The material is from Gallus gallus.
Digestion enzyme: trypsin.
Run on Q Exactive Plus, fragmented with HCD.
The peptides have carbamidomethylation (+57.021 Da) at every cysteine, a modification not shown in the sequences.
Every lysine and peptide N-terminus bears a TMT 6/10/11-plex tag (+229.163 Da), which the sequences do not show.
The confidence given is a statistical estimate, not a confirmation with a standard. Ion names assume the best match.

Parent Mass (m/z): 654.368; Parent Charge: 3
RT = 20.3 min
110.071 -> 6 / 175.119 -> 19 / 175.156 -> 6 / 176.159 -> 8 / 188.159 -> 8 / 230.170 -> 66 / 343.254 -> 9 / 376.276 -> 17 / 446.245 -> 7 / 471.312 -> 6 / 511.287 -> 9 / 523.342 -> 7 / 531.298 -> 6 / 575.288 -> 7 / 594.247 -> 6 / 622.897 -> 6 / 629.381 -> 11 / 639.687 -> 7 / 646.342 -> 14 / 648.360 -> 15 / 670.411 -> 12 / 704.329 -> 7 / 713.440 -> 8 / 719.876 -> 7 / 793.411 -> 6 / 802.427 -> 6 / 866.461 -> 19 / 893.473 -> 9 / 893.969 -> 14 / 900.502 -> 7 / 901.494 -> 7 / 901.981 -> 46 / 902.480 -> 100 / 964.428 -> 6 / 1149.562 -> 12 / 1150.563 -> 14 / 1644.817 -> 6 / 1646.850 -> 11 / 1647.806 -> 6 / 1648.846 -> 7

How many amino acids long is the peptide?
Number of residues: 10.

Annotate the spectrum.
376.276 y1, 523.342 y2, 670.411 y3, 900.502 y5, 629.381 y6++, 446.245 b2, 575.288 b3, 704.329 b4, 531.298 b5++, 646.342 b7++, 719.876 b8++, 793.411 b9++, 648.360 precursor-H2O+++, 230.170 tag ion

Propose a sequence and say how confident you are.
SEEEKTEFFK
Posterior probability: 99%